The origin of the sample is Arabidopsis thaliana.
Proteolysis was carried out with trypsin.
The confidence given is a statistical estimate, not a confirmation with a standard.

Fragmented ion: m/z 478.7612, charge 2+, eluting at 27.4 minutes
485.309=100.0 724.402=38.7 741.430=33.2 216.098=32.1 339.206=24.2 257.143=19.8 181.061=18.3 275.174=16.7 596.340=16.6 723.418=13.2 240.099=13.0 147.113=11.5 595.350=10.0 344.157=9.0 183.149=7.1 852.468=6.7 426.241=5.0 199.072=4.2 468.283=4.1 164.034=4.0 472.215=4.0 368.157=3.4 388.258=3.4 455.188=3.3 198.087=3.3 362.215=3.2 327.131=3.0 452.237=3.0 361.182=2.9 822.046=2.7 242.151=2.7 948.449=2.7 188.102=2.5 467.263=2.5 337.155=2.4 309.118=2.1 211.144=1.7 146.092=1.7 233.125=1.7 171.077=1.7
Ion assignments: 147.11 y1 +K, 275.17 y2 +Q, 388.26 y3 +L, 485.31 y4 +P, 741.43 y6 +QQ, 216.10 b2 +SQ, 344.16 b3 +Q, 472.22 b4 +Q, 468.28 y4-NH3, 596.34 y5-NH3, 724.40 y6-NH3, 198.09 b2-H2O, 199.07 b2-NH3, 327.13 b3-NH3, 455.19 b4-NH3, 188.10 a2, 183.15 int PL-CO, 211.14 int PL, 242.15 int LQ, 467.26 int QQPL
Interpretation: SQQQPLQK
Chance of being right: 0.99
Chemical formula: C40H69N13O14; Error: -0.9 ppm; Matched intensity: 68%; Bond coverage: 6 of 7; Measured neutral mass: 955.508 Da